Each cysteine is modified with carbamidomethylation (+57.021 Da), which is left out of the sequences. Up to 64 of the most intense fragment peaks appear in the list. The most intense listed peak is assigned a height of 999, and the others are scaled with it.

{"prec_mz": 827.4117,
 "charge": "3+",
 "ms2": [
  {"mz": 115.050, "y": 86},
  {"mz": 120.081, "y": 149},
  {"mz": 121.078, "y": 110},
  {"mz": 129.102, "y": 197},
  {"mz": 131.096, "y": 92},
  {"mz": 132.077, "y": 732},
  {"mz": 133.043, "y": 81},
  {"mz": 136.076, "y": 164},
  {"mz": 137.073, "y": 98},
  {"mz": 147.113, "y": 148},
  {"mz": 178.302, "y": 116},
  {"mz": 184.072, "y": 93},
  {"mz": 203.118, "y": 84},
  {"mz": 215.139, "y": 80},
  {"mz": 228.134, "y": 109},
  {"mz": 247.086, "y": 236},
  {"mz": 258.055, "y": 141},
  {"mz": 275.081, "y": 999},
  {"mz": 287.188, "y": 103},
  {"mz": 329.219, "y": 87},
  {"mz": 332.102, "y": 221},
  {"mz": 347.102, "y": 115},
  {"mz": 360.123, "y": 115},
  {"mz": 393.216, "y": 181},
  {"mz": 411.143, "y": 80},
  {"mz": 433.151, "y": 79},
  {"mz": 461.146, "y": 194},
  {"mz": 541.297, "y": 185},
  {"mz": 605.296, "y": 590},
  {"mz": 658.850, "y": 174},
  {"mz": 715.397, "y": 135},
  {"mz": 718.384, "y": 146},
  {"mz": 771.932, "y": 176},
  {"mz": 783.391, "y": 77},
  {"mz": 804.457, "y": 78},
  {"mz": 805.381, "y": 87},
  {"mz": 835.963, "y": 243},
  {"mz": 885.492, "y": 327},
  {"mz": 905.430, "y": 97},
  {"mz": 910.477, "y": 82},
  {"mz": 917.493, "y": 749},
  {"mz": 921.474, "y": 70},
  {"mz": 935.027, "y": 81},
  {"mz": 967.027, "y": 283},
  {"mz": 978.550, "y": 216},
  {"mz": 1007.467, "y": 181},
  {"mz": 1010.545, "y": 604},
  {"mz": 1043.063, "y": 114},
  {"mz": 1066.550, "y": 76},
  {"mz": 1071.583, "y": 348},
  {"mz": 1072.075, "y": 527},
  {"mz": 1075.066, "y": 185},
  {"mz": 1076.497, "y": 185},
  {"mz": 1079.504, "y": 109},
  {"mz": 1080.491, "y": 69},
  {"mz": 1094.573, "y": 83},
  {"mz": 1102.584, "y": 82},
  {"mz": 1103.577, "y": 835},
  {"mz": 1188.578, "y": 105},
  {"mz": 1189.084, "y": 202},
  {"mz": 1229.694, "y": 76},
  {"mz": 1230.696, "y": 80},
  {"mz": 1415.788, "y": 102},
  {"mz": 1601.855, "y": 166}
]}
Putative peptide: NCGESVYQLIVDRDILPDM[Oxidation]VK
Est. probability: 99%
Other contenders: nothing close
Molecular formula: C106H174N28O36S2 | Theoretical neutral mass: 2479.2087 Da | Precursor mass error: +1.8 ppm | From protein: TOM1-like protein 3 (TOL3, Q9LPL6) | Position in protein: 71-91 | Species: Arabidopsis thaliana
What each peak is:
mz,ion
129.10,y1-H2O+
133.04,Imm-C(cam)
136.08,Imm-Y
147.11,y1+
247.09,a2+
258.06,b2-NH3+
275.08,b2+
329.22,y3-CH4SO+
332.10,b3+
347.10,internal-CGE
360.12,internal-PDM[Oxidation]
393.22,y3+
433.15,a4+
461.15,b4+
541.30,y5-CH4SO+
605.30,y5+
658.85,y11++
715.40,y12++
718.38,y6+
771.93,y13++
835.96,y14++
885.49,y15-CH4SO++
917.49,y15++
935.03,y16-CH4SO++
967.03,y16++
978.55,y17-CH4SO++
1010.55,y17++
1043.06,y18-CH4SO++
1066.55,y18-NH3++
1071.58,y19-CH4SO++
1072.08,y19-CH4SO++ 13C
1075.07,y18++
1094.57,y19-H2O++
1102.58,y9+
1103.58,y19++

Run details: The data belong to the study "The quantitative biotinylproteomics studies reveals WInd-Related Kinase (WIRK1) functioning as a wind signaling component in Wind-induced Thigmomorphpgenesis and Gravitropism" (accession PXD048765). Species of origin: Arabidopsis thaliana. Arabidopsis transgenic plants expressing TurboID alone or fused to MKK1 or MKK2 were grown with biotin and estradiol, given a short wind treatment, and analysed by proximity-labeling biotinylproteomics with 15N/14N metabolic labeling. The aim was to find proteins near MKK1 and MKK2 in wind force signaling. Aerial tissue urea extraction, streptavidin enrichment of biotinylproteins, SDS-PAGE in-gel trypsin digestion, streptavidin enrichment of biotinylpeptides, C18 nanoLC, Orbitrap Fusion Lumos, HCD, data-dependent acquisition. Sample conditions: material: aerial parts; treatment: wind 4 m/s for 5 min; genotype: MKK1-TurboID transgenic. Measured on Orbitrap Fusion Lumos.